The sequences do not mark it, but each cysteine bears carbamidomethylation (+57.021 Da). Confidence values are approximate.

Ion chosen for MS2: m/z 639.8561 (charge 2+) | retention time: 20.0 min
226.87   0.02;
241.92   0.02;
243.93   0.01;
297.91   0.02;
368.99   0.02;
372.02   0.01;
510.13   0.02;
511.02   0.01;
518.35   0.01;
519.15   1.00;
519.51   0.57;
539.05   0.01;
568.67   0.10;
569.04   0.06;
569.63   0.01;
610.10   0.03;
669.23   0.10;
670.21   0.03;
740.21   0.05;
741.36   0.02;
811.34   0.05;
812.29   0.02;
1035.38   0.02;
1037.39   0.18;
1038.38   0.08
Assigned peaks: 243.93 y2 +PK | 372.02 y3 +K | 669.23 y6 +PAE | 740.21 y7 +A | 811.34 y8 +A | 1037.39 y10 +PE | 519.15 y10^2+ | 568.67 y11^2+ +V | 241.92 b3 +AAV | 539.05 b6 +PEA | 610.10 b7 +A | 1035.38 b11 | 670.21 y6 iso1 | 741.36 y7 iso1 | 812.29 y8 iso1 | 1038.38 y10 iso1
Best match: AAVPEAAPAEKPK
Confidence: 0.99
Modified residues: none | Formula: C57H95N15O18 | Theoretical neutral mass: 1277.6980 Da | Precursor error: -0.2 ppm | Intensity explained: 70% | Backbone bonds with an ion: 7 of 12 | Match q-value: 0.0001 | Order taken from the database: P4-E5, P8-E10, P12-K13

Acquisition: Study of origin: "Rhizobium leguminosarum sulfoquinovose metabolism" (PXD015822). Sample: Rhizobium cf. leguminosarum. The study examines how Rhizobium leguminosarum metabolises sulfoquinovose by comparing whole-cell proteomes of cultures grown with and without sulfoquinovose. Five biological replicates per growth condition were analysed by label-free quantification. Sample conditions: material: whole cell lysate; treatment: sulfoquinovose. Protease used: trypsin. Setup: LTQ Orbitrap Elite, CID. Fragment tolerance: 0.5 m/z.